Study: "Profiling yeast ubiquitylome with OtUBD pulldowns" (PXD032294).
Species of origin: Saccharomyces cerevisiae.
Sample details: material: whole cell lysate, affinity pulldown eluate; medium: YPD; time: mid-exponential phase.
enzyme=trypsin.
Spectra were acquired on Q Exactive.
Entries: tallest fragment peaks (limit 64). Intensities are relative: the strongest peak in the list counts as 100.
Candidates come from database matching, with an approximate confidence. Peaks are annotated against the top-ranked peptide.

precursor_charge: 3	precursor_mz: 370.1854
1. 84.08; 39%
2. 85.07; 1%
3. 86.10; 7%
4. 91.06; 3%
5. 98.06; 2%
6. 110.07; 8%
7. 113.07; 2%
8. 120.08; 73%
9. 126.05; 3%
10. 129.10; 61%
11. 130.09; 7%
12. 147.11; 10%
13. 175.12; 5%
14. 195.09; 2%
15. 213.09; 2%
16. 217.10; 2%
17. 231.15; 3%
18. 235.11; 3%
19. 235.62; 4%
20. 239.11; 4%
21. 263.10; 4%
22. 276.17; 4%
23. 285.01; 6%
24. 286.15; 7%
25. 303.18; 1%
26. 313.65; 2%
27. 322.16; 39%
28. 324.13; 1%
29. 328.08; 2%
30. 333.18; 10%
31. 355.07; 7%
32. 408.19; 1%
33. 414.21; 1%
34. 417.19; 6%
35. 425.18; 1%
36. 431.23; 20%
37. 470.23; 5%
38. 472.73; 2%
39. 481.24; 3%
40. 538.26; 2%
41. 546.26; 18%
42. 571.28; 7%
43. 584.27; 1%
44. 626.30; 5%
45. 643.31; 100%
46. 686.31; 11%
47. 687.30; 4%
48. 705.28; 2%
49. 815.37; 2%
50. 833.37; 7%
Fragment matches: immonium K-NH3 (84.08); immonium H (110.07); immonium F (120.08); y1-H2O (129.10); y1-NH3 (130.09); y1 (147.11); y4++ (235.62); b2 (276.17); y5++ (286.15); y3 (333.18); y7-H2O++ (408.19); int(THGE) (425.18); y4 (470.23); y8-NH3++ (472.73); y8++ (481.24); b4 (538.26); y5 (571.28); y6 (686.31); y7 (833.37)
Match: FKFDTHGEK 99%
Elemental formula: C51H73N13O15 | Explained intensity: 50% | Backbone bonds with an ion: 7 of 8 | Precursor neutral mass: 1107.534 Da | Order taken from the database: G7-E8